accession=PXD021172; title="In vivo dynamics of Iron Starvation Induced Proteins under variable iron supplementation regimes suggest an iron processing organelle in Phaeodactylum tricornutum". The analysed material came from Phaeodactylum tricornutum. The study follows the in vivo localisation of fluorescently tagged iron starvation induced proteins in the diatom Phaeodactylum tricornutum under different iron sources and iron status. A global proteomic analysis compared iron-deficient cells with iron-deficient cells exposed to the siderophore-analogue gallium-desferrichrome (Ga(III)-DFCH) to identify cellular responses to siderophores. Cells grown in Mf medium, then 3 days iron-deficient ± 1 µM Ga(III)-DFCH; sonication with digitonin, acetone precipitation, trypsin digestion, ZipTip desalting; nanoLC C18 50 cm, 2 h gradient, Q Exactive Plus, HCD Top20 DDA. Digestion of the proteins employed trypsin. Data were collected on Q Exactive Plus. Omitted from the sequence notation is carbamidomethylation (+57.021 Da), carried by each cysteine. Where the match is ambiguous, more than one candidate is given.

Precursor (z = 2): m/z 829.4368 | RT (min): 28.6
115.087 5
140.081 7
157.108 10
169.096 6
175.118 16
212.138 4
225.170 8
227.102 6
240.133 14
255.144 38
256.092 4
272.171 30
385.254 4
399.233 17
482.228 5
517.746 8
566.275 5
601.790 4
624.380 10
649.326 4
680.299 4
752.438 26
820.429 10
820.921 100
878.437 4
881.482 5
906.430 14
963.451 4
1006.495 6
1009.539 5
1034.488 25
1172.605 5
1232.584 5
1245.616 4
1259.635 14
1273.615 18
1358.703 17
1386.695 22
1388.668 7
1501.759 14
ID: RIESYQEGAPAAIPR
Chance of being right: 99%
Modified residues: none; Molecular formula: C72H116N22O23; Monoisotopic mass: 1656.8584 Da; Error: +0.4 ppm; Backbone bonds with an ion: 14 of 14; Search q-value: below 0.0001; Protein match: Carbonic anhydrase (CA, Q945G8); Precursor neutral mass: 1656.859 Da; Residues whose order the peaks leave open: none
Annotated peaks:
175.12 → y1
272.17 → y2
385.25 → y3
624.38 → y6
752.44 → y8
881.48 → y9
1009.54 → y10
1172.61 → y11
1259.64 → y12
1388.67 → y13
1501.76 → y14
399.23 → b3
649.33 → b5
906.43 → b7
963.45 → b8
482.23 → b8^2+
1034.49 → b9
517.75 → b9^2+
566.28 → b10^2+
601.79 → b11^2+
1273.62 → b12
1386.70 → b13
157.11 → y1-18
255.14 → y2-17
878.44 → a7
1006.50 → a9
1245.62 → a12
1358.70 → a13
820.43 → prec-18^2+
820.92 → prec-17^2+
169.10 → int AP
240.13 → int APA